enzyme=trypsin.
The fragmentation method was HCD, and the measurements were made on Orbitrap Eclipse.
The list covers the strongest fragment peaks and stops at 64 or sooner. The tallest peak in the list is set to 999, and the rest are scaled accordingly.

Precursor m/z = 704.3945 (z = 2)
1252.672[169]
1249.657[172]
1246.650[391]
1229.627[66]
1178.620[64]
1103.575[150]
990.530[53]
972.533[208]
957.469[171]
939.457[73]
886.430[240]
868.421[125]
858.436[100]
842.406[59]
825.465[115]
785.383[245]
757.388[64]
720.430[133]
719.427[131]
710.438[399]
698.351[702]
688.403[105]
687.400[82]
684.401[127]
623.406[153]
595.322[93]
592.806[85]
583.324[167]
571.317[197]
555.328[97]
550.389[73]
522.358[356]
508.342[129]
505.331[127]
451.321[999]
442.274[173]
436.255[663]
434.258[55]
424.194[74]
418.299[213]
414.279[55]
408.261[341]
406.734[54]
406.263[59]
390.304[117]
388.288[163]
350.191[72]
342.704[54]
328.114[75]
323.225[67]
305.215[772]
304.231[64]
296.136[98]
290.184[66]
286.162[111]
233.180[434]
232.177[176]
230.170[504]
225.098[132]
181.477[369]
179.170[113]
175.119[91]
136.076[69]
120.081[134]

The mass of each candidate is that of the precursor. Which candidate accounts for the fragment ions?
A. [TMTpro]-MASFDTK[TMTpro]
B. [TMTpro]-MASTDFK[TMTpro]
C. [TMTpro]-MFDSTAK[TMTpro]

The answer is C.

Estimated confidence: confident
Fragment ions: 120.081 (immonium F) | 305.215 (tag ion) | 408.261 (a1) | 436.255 (b1) | 451.321 (y1) | 505.331 (y2-NH3) | 522.358 (y2) | 555.328 (a2) | 583.324 (b2) | 623.406 (y3) | 698.351 (b3) | 710.438 (y4) | 757.388 (a4) | 785.383 (b4) | 825.465 (y5) | 858.436 (a5) | 868.421 (b5-H2O) | 886.430 (b5) | 939.457 (b6-H2O) | 957.469 (b6) | 972.533 (y6)